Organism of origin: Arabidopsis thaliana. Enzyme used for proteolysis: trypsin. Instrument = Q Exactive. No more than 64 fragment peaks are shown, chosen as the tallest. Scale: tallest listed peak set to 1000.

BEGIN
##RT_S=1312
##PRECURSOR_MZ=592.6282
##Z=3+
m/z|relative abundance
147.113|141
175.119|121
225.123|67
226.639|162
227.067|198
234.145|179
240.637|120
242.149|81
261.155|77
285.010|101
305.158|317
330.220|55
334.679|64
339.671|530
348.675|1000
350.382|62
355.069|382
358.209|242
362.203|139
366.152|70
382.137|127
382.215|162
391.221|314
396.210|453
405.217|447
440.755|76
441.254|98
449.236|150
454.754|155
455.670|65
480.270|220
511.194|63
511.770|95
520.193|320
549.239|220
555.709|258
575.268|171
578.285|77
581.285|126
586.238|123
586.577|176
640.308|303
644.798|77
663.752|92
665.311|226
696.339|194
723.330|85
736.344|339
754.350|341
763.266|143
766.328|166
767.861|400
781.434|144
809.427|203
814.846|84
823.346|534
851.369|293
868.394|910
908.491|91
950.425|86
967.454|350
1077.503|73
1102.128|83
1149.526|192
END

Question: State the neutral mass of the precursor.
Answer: 1774.863 Da, which is the difference m/z − 1.00728 multiplied by 3.

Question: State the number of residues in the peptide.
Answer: Residue count: 15.

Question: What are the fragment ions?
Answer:
175.119: y1
240.637: b4 2+
305.158: b5 2+
339.671: b6-H2O 2+
348.675: b6 2+
396.210: b7-H2O 2+
405.217: b7 2+
454.754: b8 2+
480.270: b4
511.770: b9 2+
640.308: y5
696.339: b6
736.344: y6-H2O
754.350: y6
781.434: a7
809.427: b7
851.369: y7-NH3
868.394: y7
908.491: b8
950.425: y8-NH3
967.454: y8

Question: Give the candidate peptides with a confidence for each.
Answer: RVSHESLVNNSTYNR, confident, 99%